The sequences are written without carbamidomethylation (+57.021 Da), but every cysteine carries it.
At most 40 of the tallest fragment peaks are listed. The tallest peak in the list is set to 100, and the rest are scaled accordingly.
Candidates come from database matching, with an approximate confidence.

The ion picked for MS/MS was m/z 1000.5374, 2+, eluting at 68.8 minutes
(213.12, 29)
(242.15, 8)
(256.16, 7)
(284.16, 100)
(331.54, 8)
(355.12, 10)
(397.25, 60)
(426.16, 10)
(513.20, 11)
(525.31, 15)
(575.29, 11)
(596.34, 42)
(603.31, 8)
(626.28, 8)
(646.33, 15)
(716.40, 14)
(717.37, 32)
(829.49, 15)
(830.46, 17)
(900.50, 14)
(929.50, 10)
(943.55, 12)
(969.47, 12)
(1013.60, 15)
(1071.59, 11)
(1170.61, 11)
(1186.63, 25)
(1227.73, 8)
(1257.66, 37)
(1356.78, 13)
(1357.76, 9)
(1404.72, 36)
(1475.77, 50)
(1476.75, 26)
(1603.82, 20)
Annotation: 575.29 y5; 646.33 y6; 717.37 y7; 830.46 y8; 943.55 y9; 1071.59 y10; 1186.63 y11; 1257.66 y12; 1404.72 y13; 1475.77 y14; 1603.82 y15; 213.12 b2; 284.16 b3; 397.25 b4; 525.31 b5; 596.34 b6; 1170.61 b11; 256.16 a3; 242.15 internal-LQ
Peptide: [+27.9949]-IAALQAFADQLIAAGHYAK - 90%
Calculated mass: 1999.0527 Da
Precursor mass error: +3.8 ppm
Bonds covered: 13 of 18
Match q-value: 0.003
Source protein: Spectrin alpha chain, non-erythrocytic 1 (SPTAN1, Q13813)
Position in protein: 1501-1519
Taxon: Homo sapiens
Observed mass: 1999.060 Da
Order not fixed by the main ion series: I1-A2, G15-K19

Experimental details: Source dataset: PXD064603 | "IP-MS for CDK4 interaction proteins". The sample was obtained from Homo sapiens. Sample details: strain: HEK-293T; material: cells; genotype: Flag empty vector; treatment: anti-Flag immunoprecipitation; time: 48 h after transfection; extract: Flag M2-agarose pull-down, SDS-PAGE. Proteins were digested with trypsin. Instrument and fragmentation method: Orbitrap Fusion Lumos, HCD.